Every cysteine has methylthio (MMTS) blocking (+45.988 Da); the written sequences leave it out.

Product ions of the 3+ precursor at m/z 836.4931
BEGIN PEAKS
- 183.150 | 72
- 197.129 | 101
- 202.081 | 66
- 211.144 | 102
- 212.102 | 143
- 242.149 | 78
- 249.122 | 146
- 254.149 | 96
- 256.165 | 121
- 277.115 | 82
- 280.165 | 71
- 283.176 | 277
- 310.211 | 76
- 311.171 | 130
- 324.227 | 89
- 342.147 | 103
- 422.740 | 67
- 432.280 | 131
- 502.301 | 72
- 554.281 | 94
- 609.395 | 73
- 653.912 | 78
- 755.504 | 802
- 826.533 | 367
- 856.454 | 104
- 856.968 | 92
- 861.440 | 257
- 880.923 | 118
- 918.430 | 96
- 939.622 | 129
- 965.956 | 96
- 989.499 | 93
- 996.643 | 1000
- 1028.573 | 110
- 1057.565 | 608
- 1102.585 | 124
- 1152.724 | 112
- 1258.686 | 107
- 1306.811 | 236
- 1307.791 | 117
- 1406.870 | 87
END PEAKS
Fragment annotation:
* 432.28 = y4
* 755.50 = y7 +PLL
* 826.53 = y8 +A
* 939.62 = y9 +L
* 996.64 = y10 +G
* 1152.72 = y12 +GV
* 1306.81 = y14 +GP
* 653.91 = y14++
* 277.12 = b2 +EF
* 989.50 = b8
* 1102.59 = b9 +L
* 1258.69 = b11 +VG
* 249.12 = a2
* 183.15 = internal PL-CO
* 211.14 = internal PL
* 212.10 = internal GPG
* 242.15 = internal GLA
* 254.15 = internal VGP
* 311.17 = internal VGPG
* 324.23 = internal PLL
* 609.40 = internal PLLSVV
Candidate peptides: {"EFLNKPM[+15.9949]ILVGPGVGLAPLLSVVK": "90%"}
Mass error: -0.9 ppm
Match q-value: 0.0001
Source protein: NADPH-dependent diflavin oxidoreductase 1 (TAH18, Q12181)
Location: 473-496
Protein's organism: Saccharomyces cerevisiae
Precursor neutral mass: 2506.457 Da

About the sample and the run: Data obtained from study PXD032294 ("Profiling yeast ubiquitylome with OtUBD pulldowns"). The sample was prepared from Saccharomyces cerevisiae. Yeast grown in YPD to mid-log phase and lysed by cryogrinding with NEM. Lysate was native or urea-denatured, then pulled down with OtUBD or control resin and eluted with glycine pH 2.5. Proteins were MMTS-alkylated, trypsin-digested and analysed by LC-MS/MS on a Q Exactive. The sample: material: whole cell lysate, affinity pulldown eluate; medium: YPD; time: mid-exponential phase. Peptides were produced with trypsin as the protease. The instrument in this experiment was Q Exactive.